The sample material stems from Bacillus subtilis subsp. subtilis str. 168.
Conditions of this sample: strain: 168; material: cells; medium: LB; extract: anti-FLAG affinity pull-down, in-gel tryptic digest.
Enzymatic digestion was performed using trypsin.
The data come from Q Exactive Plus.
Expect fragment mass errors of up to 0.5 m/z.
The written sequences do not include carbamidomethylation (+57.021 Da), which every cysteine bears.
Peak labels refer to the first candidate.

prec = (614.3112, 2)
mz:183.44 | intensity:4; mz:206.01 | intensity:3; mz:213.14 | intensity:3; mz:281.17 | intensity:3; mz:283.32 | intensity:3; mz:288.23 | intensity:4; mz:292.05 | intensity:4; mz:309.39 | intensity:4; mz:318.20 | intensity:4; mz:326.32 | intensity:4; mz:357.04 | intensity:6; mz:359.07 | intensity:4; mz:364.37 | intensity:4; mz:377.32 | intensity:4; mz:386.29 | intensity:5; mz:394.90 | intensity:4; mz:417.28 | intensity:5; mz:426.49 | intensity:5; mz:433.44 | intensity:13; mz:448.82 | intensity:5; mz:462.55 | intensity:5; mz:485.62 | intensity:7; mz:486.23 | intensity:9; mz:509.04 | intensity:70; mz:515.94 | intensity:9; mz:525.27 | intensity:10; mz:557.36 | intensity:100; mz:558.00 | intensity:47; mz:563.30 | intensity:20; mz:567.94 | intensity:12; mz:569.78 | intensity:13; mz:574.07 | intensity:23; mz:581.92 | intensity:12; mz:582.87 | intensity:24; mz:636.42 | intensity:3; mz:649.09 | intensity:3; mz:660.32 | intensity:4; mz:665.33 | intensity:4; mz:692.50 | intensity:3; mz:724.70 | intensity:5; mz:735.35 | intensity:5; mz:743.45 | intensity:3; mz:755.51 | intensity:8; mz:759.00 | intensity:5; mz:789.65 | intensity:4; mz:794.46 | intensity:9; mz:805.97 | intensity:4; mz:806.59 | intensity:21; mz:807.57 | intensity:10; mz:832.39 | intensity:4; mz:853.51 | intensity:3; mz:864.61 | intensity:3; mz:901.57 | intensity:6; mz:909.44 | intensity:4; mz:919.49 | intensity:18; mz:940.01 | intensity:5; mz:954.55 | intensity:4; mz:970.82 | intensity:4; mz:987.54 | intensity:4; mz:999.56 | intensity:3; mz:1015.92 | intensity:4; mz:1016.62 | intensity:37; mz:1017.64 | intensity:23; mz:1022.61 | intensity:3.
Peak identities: 288.23: y2 | 563.30: y4 | 692.50: y5 | 806.59: y6 | 919.49: y7 | 1016.62: y8 | 509.04: y8²⁺ | 557.36: y9²⁺ | 665.33: b6 | 417.28: y3-H2O | 901.57: y7-H2O | 999.56: y8-NH3 | 292.05: b3-NH3 | 281.17: a3 | 807.57: y6 13C | 1017.64: y8 13C
Peptide call: NPPINEQM(+15.99)LR (very strong)
PTMs: oxidation on M8; Formula: C51H86N16O17S; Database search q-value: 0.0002; Protein: UPF0154 protein YneF (yneF, P45708); Position in protein: 36-45; Measured neutral mass: 1226.608 Da